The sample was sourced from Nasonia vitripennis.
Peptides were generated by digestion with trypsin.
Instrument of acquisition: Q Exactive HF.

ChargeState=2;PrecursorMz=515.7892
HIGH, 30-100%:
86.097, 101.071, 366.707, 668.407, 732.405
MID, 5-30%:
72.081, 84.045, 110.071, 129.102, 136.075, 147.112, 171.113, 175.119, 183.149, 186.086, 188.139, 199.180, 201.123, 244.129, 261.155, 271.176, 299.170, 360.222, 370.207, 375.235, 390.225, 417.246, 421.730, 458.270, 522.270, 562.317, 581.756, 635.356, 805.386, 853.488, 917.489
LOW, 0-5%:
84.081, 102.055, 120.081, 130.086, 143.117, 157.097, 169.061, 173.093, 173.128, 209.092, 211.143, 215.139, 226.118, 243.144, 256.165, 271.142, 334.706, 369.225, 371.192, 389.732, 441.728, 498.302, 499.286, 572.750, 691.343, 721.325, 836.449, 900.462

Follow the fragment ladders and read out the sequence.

Precursor at m/z 515.7892 and 2+, hence neutral mass 1029.564 Da.

y ladder, starting at 19.018 for water plus a proton, read from the C-terminus:
y1 175.119: +156.101 = R
y3 375.235: +200.116 = a gap (could be L/I + S, or T + V, in either order)
y4 522.270: +147.035 = M(+15.99)
y5 635.356: +113.086 = L/I
y6 732.405: +97.049 = P
y8 917.489: +185.084 = a gap (could be A + N, or G + Q, in either order)
Between the last y ion and the whole peptide (MH+): 113.08 = L/I

The b ladder begins at 1.007 (a proton) and is read from the N-terminus:
b2 171.113: +170.106 = a gap (could be A + V, or G + L/I, in either order)
b3 299.170: +128.057 = Q

Given the precursor mass, the b ion at 171.113 and the y ion at 917.489 break bonds that are 57.02 apart: G

These steps get as far as LGQPLM(+15.99){200.116}R, leaving the gaps open. L stands for leucine or isoleucine, which have the same mass.

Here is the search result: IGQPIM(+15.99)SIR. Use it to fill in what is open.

200.116: SI, 200.116 by calculation
Peptide mass: 1029.564 Da (calculated).

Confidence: very high, 99%
Ion assignments: 86.097 (imm L/I); 732.405 (y6); 101.071 (imm Q); 668.407 (y6-CH4SO); 366.707 (y6 2+); 299.170 (b3); 84.045 (imm Q-NH3); 421.730 (y7-H2O 2+); 171.113 (b2); 175.119 (y1); 186.086 (GQ internal); 917.489 (y8); 522.270 (y4); 853.488 (y8-CH4SO); 375.235 (y3); 271.176 (a3); 183.149 (PI-CO internal); 201.123 (SI internal); 635.356 (y5); 458.270 (y4-CH4SO); 143.117 (a2); 226.118 (QP internal); 211.143 (PI internal); 334.706 (y6-CH4SO 2+); 900.462 (y8-NH3); 173.128 (SI-CO internal)